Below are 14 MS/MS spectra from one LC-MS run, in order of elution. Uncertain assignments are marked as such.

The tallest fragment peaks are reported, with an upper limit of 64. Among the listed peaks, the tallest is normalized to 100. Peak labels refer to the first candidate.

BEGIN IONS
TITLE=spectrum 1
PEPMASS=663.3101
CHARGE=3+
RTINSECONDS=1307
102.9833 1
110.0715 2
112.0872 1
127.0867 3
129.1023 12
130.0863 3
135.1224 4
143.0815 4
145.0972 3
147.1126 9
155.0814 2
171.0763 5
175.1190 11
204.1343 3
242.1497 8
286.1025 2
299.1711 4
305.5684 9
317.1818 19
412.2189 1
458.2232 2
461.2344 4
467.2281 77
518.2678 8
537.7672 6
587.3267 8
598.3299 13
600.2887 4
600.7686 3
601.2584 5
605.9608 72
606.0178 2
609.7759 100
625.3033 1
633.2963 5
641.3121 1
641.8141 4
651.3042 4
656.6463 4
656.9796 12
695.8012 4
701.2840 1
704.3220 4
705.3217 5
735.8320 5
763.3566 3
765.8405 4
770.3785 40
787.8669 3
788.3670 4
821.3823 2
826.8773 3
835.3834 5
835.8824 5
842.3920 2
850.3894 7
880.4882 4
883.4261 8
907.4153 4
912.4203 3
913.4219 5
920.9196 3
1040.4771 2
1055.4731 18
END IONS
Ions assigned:
mz,ion
112.0872,imm R-NH3
143.0815,internal-P[+15.9949]G-CO
171.0763,internal-P[+15.9949]G
175.1190,y(1)
286.1025,internal-GDP[+15.9949]
458.2232,y(8)-H2O++
467.2281,y(8)++
518.2678,y(4)
598.3299,b(6)
600.7686,y(11)-H2O++
601.2584,y(11)-NH3++
605.9608,y(17)+++
609.7759,y(11)++
633.2963,y(5)
695.8012,y(13)++
735.8320,b(15)++
770.3785,b(8)
821.3823,y(15)-H2O++
850.3894,y(16)-NH3++
883.4261,b(9)
1055.4731,b(11)
Candidate: GDVGIRGDP[+15.9949]GDSGRDSQQR
Certainty: 0.40
Other possibilities: other (0.60)

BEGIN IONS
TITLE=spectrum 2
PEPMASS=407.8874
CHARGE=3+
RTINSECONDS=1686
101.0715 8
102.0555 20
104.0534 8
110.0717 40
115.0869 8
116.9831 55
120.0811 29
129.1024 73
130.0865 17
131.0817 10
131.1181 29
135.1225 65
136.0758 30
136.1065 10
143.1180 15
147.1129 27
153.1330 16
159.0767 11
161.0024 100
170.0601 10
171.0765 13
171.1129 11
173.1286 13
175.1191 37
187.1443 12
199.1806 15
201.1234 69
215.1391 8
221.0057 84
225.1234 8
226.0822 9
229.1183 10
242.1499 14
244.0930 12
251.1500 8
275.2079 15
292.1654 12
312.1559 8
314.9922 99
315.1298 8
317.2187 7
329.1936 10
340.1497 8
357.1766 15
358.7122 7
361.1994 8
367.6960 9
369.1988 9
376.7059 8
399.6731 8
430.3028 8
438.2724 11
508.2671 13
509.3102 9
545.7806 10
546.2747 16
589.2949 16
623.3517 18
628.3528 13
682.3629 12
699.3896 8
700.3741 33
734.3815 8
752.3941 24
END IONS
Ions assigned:
mz,ion
101.0715,imm Q
102.0555,imm E
129.1024,y(1)-H2O
130.0865,y(1)-NH3
136.0758,imm Y
147.1129,y(1)
225.1234,b(2)-NH3
242.1499,b(2)
275.2079,y(2)
340.1497,b(3)-NH3
357.1766,b(3)
367.6960,y(6)-H2O++
438.2724,y(3)
509.3102,y(4)
545.7806,y(9)-H2O++
546.2747,y(9)-NH3++
623.3517,y(5)
734.3815,y(6)-H2O
752.3941,y(6)
Candidate: LQDIENAYKK
Certainty: 0.99

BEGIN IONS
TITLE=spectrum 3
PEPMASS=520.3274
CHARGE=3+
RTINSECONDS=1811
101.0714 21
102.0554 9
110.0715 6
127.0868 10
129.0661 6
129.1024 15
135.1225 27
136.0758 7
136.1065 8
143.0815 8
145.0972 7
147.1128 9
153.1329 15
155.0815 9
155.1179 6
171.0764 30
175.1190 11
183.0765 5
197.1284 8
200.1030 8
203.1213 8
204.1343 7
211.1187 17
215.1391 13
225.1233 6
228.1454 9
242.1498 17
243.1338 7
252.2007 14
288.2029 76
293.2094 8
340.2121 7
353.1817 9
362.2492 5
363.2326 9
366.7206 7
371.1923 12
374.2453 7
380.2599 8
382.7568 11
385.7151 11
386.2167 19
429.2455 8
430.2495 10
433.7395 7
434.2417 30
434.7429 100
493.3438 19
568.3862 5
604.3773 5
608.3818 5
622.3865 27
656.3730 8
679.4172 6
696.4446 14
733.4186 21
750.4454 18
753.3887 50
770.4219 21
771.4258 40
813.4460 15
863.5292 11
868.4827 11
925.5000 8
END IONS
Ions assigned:
mz,ion
101.0714,imm Q
102.0554,imm E
135.1225,b(2)++
136.1065,y(1)-NH3
153.1329,y(1)
252.2007,y(2)
340.2121,b(6)-NH3++
353.1817,internal-LQE-H2O
362.2492,y(3)-H2O
363.2326,y(3)-NH3
366.7206,y(6)-H2O++
371.1923,internal-LQE
380.2599,y(3)
493.3438,y(4)
568.3862,b(5)
604.3773,y(5)-H2O
622.3865,y(5)
679.4172,b(6)-NH3
696.4446,b(6)
733.4186,y(6)-NH3
750.4454,y(6)
863.5292,y(7)
Candidate: K[+6.0201]K[+6.0201]VEAQLQELQVK[+6.0201]
Certainty: 0.99

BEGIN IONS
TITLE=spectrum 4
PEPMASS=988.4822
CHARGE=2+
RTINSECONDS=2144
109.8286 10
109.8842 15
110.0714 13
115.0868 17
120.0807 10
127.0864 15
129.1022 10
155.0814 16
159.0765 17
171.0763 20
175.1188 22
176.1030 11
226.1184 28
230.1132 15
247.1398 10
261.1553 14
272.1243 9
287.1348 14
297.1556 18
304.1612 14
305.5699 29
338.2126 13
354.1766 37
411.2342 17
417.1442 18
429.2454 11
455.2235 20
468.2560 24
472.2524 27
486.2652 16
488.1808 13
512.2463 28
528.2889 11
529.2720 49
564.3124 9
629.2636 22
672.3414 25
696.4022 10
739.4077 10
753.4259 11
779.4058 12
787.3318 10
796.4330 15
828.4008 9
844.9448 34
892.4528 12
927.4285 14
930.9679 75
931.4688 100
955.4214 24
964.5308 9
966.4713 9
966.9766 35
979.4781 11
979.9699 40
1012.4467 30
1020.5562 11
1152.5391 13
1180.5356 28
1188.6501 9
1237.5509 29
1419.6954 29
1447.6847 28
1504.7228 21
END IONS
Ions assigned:
mz,ion
127.0864,internal-GP-CO
155.0814,internal-GP
159.0765,y(1)-NH3
176.1030,y(1)
226.1184,internal-GPA
230.1132,y(2)-NH3
247.1398,y(2)
287.1348,y(3)-NH3
297.1556,internal-AGPA
304.1612,y(3)
455.2235,y(5)-NH3
472.2524,y(5)
512.2463,y(6)-NH3
529.2720,y(6)
629.2636,b(6)
739.4077,y(8)
779.4058,y(9)-NH3
787.3318,b(8)
796.4330,y(9)
828.4008,b(19)-NH3++
927.4285,a(10)
931.4688,y(21)++
955.4214,b(10)
964.5308,y(11)
979.4781,p-H2O++
979.9699,p-NH3++
1012.4467,b(11)
1152.5391,a(13)
1180.5356,b(13)
1237.5509,b(14)
1419.6954,a(16)
1447.6847,b(16)
1504.7228,b(17)
Candidate: NGDRGETGPAGPAGPIGPAGAR[+0.9840]
Certainty: 0.90

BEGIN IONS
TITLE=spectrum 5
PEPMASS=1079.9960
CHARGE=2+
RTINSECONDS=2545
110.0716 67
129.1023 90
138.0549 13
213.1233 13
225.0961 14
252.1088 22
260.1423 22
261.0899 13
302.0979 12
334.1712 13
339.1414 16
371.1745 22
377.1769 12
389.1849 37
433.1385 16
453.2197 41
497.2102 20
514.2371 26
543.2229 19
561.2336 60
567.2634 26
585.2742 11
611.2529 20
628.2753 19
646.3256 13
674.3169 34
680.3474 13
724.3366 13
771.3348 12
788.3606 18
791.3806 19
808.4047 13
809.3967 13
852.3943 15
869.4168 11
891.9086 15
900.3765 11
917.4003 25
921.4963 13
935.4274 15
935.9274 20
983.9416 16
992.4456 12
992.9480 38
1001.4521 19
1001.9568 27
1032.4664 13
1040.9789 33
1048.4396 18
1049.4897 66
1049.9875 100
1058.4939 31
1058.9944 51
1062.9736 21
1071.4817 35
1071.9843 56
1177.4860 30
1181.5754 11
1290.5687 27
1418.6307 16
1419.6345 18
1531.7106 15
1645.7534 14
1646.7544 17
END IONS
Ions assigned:
mz,ion
110.0716,imm H
225.0961,internal-HS
252.1088,internal-NH
260.1423,b(2)
261.0899,internal-ME
302.0979,internal-EGD
339.1414,internal-NHS
371.1745,b(3)-H2O
377.1769,y(3)
389.1849,b(3)
433.1385,internal-MEGD
497.2102,y(4)-NH3
514.2371,y(4)
543.2229,b(5)-H2O
561.2336,b(5)
611.2529,y(5)-NH3
628.2753,y(5)
646.3256,a(6)
674.3169,b(6)
724.3366,y(6)-NH3
771.3348,b(7)-NH3
788.3606,b(7)
852.3943,y(7)-NH3
869.4168,y(7)
891.9086,b(15)++
900.3765,b(8)-NH3
917.4003,b(8)
935.4274,b(16)++
935.9274,b(16)++ 13C
983.9416,b(17)-NH3++
992.4456,b(17)++
1048.4396,b(9)
1071.4817,p-NH3++
1071.9843,p-NH3++ 13C
1177.4860,b(10)
1290.5687,b(11)
1418.6307,b(12)
1419.6345,b(12) 13C
1531.7106,b(13)
1645.7534,b(14)
1646.7544,b(14) 13C
Candidate: KMEGDLNEMEIQLNHSNR[+0.9840]
Certainty: 0.90

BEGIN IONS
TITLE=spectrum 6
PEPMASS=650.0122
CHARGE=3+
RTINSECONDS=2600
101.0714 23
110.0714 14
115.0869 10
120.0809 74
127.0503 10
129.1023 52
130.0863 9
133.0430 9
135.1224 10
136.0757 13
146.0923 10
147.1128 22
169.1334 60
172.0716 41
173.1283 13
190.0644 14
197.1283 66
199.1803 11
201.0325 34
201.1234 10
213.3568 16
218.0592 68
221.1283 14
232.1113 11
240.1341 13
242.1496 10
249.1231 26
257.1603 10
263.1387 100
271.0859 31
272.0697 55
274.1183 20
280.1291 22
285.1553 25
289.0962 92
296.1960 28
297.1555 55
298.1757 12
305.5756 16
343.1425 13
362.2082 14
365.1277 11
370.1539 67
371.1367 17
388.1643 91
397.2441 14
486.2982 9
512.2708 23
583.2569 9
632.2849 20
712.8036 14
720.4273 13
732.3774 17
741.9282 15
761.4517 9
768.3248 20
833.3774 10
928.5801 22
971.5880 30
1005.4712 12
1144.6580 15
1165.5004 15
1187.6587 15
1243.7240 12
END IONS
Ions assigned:
mz,ion
120.0809,imm F
129.1023,y(1)-H2O
130.0863,y(1)-NH3
133.0430,imm C(cam)
147.1128,y(1)
190.0644,a(2)
218.0592,b(2)
365.1277,b(3)
486.2982,y(8)++
741.9282,y(13)++
761.4517,y(6)
971.5880,y(8)
1187.6587,y(10)
Candidate: GC[+57.0215]FTPVVTDPITER[+0.9840]VKK
Certainty: 0.35
Other possibilities: other (0.65)

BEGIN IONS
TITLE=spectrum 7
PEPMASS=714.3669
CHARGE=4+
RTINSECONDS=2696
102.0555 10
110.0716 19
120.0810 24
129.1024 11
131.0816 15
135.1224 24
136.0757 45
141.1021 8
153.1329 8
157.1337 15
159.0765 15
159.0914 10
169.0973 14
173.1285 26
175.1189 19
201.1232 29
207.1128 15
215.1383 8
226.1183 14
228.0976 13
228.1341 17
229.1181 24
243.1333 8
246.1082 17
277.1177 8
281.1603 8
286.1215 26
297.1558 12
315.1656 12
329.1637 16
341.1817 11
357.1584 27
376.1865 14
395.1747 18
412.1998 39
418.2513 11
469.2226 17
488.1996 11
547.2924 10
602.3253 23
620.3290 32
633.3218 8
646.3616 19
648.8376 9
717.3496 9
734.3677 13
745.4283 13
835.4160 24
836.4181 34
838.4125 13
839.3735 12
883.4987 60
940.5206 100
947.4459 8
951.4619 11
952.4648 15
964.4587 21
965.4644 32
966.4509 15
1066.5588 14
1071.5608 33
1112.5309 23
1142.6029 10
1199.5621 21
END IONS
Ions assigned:
mz,ion
102.0555,imm E
110.0716,imm H
131.0816,a(2)
135.1224,y(1)-H2O
136.0757,imm Y
153.1329,y(1)
159.0765,b(2)
159.0914,imm W
228.0976,b(3)-H2O
228.1341,internal-GGL
246.1082,b(3)
341.1817,b(4)-H2O
418.2513,y(3)
547.2924,y(4)
646.3616,y(5)
717.3496,b(14)++
745.4283,y(6)
838.4125,b(16)++
1066.5588,y(9)
Candidate: SASLAWGK[+6.0201]PHYDGGLEITGYVVEHQK[+6.0201]
Certainty: 0.90

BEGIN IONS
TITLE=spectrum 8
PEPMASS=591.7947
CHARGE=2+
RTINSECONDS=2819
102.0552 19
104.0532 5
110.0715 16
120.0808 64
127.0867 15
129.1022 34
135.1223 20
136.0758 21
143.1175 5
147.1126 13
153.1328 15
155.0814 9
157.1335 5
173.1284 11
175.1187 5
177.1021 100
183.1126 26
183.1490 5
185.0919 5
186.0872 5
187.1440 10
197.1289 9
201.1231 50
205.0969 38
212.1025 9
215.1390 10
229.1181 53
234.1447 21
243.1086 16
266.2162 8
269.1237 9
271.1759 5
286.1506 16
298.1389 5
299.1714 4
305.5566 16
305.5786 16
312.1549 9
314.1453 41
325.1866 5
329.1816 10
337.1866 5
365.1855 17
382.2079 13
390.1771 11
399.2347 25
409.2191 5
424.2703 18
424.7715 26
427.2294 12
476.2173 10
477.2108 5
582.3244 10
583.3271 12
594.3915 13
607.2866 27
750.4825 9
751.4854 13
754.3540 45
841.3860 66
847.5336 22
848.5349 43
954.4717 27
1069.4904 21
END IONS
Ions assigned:
mz,ion
104.0532,imm M
120.0808,imm F
129.1022,y(1)-H2O
147.1126,y(1)
201.1231,a(2)
229.1181,b(2)
234.1447,y(2)
365.1855,y(3)
390.1771,internal-FNQ
476.2173,y(4)-NH3
477.2108,internal-SFNQ
607.2866,y(5)
754.3540,y(6)
841.3860,y(7)
954.4717,y(8)
1069.4904,y(9)
Candidate: LDLSFNQMSK
Certainty: 0.99

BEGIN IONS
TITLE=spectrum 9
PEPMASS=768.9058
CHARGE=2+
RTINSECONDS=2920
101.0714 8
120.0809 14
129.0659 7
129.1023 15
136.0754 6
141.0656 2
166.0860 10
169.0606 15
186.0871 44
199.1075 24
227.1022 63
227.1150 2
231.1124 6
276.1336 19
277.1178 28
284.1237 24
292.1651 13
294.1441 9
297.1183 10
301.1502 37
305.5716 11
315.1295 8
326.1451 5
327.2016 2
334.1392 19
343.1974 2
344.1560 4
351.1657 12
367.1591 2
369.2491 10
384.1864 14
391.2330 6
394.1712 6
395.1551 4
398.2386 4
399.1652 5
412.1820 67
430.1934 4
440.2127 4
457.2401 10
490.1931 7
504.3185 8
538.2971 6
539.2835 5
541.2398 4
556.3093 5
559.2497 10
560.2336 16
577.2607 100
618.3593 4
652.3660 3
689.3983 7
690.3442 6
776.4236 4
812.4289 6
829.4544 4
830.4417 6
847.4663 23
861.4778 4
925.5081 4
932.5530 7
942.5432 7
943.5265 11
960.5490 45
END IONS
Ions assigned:
mz,ion
101.0714,imm Q
120.0809,imm F
136.0754,imm Y
166.0860,y(1)
186.0871,internal-NA
199.1075,internal-PE-CO
227.1022,internal-PE
276.1336,y(2)-H2O
277.1178,y(2)-NH3
284.1237,internal-PEG
292.1651,b(2)
294.1441,y(2)
297.1183,internal-EGQ-H2O
315.1295,internal-EGQ
327.2016,internal-VLN
334.1392,y(3)-NH3
343.1974,internal-ASAI
344.1560,internal-NASA
351.1657,y(3)
391.2330,b(3)
398.2386,internal-VLNA
412.1820,internal-PEGQ
504.3185,b(4)
559.2497,y(5)-H2O
560.2336,y(5)-NH3
577.2607,y(5)
618.3593,b(5)
689.3983,b(6)
690.3442,y(6)
776.4236,b(7)
829.4544,b(8)-H2O
830.4417,b(8)-NH3
847.4663,b(8)
932.5530,a(9)
942.5432,b(9)-H2O
943.5265,b(9)-NH3
960.5490,b(9)
Candidate: YKVLNASAIPEGQF
Certainty: 0.99

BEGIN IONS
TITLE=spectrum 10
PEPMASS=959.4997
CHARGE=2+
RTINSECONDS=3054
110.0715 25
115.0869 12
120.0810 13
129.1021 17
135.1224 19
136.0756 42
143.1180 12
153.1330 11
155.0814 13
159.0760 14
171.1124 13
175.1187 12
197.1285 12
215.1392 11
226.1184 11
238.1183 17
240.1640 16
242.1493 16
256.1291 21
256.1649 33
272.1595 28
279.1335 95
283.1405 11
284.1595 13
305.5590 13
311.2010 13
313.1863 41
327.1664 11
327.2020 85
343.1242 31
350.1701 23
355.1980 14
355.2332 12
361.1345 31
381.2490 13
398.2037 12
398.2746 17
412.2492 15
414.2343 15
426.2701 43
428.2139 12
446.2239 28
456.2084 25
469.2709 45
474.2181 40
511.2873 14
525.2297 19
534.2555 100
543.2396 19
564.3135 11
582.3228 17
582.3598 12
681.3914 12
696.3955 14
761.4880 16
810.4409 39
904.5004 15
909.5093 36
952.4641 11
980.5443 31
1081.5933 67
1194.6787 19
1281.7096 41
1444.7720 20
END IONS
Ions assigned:
mz,ion
135.1224,y(1)-H2O
136.0756,imm Y
153.1330,y(1)
240.1640,y(2)
272.1595,internal-TGL
311.2010,y(3)
343.1242,b(4)-H2O
361.1345,b(4)
412.2492,y(4)
446.2239,a(5)
456.2084,b(5)-H2O
469.2709,y(5)
474.2181,b(5)
582.3598,y(6)
696.3955,y(7)
810.4409,y(8)
909.5093,y(9)
980.5443,y(10)
1081.5933,y(11)
1194.6787,y(12)
1281.7096,y(13)
1444.7720,y(14)
Candidate: SDTGLYSITAVNNLGTASK[+6.0201]
Certainty: 0.99

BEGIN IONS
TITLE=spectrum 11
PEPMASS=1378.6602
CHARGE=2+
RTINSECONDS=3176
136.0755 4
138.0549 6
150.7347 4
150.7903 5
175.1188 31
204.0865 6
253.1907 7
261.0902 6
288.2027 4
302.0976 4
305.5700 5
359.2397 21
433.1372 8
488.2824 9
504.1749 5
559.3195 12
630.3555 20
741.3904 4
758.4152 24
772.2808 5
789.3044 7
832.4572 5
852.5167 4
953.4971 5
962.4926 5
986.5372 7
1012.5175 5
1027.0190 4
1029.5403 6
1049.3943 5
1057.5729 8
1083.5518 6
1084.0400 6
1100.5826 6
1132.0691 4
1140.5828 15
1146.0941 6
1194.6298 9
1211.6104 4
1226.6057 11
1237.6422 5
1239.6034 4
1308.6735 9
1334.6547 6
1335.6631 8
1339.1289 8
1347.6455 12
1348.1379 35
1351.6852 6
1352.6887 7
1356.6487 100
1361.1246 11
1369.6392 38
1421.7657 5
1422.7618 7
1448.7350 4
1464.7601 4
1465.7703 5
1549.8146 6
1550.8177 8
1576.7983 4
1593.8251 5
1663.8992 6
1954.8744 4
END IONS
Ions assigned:
mz,ion
175.1188,y(1)
261.0902,b(2)
288.2027,y(2)
302.0976,internal-EGD
359.2397,y(3)
433.1372,b(4)
488.2824,y(4)
504.1749,internal-NEME
559.3195,y(5)
630.3555,y(6)
741.3904,y(7)-NH3
758.4152,y(7)
772.2808,b(7)-NH3
789.3044,b(7)
1012.5175,y(9)-NH3
1029.5403,y(9)
1049.3943,b(9)
1083.5518,y(10)-NH3
1100.5826,y(10)
1237.6422,y(11)
1334.6547,y(12)-NH3
1335.6631,y(12)-NH3 13C
1351.6852,y(12)
1352.6887,y(12) 13C
1464.7601,y(13)
1465.7703,y(13) 13C
Candidate: MEGDLNEMEIQLNHAN[+0.9840]RQAAEAIR selected as M+2
Certainty: 0.75
Other possibilities: MEGDLNEMEIQLNHANRQ[+0.9840]AAEAIR selected as M+2 (0.15)

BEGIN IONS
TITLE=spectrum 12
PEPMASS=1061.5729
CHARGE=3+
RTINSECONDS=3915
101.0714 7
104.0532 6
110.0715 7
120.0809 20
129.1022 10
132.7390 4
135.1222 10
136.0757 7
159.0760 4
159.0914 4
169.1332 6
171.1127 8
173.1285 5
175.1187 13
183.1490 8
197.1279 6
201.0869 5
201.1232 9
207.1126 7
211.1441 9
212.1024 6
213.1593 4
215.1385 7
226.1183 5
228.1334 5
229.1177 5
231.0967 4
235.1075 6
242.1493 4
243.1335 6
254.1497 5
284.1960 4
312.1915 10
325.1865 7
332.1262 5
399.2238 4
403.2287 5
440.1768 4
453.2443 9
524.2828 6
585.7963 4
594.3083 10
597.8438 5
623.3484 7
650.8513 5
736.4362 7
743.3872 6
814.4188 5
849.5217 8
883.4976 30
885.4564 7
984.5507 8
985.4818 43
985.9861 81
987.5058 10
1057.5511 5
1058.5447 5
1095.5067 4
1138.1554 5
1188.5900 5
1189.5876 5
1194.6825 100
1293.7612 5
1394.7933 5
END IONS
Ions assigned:
mz,ion
101.0714,imm Q
104.0532,imm M
175.1187,y(1)
215.1385,a(2)
243.1335,b(2)
312.1915,internal-PLT
332.1262,internal-MAE
585.7963,b(10)-NH3++
594.3083,b(10)++
597.8438,y(11)++
650.8513,b(11)++
883.4976,y(8)
885.4564,b(16)-H2O++
984.5507,y(9)
1194.6825,y(11)
1293.7612,y(12)
1394.7933,y(13)
Candidate: Q[+0.9840]IDKTLRMAEILSGTETVPLTPVAQEALR selected as M+1
Certainty: 0.85
Other possibilities: other (0.15)

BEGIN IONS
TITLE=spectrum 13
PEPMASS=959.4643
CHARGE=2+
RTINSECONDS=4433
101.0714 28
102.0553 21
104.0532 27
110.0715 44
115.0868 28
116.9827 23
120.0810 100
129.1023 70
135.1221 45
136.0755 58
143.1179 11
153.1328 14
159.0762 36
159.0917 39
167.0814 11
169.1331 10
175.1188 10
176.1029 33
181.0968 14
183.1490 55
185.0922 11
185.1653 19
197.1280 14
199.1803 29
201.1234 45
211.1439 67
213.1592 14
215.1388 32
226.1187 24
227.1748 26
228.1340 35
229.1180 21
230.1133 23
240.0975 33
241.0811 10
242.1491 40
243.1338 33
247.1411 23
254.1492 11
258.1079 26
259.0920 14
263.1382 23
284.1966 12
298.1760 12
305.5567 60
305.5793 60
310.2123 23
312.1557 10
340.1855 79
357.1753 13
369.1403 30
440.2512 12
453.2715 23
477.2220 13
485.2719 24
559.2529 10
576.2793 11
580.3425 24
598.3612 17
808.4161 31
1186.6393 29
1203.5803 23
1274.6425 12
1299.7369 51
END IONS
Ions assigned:
mz,ion
101.0714,imm Q
102.0553,a(1)
159.0917,imm W
175.1188,y(1)
230.1133,a(2)
240.0975,b(2)-H2O
241.0811,b(2)-NH3
258.1079,b(2)
369.1403,b(3)-H2O
477.2220,y(5)
1203.5803,y(11)
1274.6425,y(12)
Candidate: EQEVSAAWQALLDACAGR
Certainty: 0.50
Other possibilities: other (0.50)

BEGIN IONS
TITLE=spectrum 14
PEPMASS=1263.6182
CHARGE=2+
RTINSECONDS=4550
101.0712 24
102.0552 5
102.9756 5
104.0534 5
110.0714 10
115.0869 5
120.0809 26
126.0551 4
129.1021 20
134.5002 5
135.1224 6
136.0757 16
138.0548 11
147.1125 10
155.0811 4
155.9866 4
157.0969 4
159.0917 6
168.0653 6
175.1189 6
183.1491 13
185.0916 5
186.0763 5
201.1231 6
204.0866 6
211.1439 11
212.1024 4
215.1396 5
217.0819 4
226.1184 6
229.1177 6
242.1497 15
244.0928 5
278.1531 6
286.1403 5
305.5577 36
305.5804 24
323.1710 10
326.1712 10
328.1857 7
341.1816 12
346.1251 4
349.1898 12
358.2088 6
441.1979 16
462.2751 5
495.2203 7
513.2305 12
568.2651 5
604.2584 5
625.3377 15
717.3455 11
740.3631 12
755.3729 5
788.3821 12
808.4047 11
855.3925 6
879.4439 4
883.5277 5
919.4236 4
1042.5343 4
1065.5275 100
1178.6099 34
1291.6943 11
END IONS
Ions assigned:
mz,ion
102.0552,imm E
104.0534,imm M
129.1021,y(1)-H2O
136.0757,imm Y
147.1125,y(1)
278.1531,y(2)
286.1403,internal-LGD
326.1712,internal-PID
349.1898,y(3)
441.1979,internal-PIDD
462.2751,y(4)
604.2584,internal-PIDDY
625.3377,y(5)
717.3455,internal-PIDDYL
740.3631,y(6)
855.3925,y(7)
1065.5275,y(9)
1178.6099,y(10)
1291.6943,y(11)
Candidate: RSLGDMSDEELLLPIDDYLAMK selected as M+2
Certainty: 0.90

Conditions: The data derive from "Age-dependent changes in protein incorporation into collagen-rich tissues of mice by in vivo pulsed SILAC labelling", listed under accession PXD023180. The sample material stems from Mus musculus. Experimental condition: treatment: pulsed SILAC heavy lysine diet. Peptides were produced with trypsin as the protease. Dissociation method: HCD.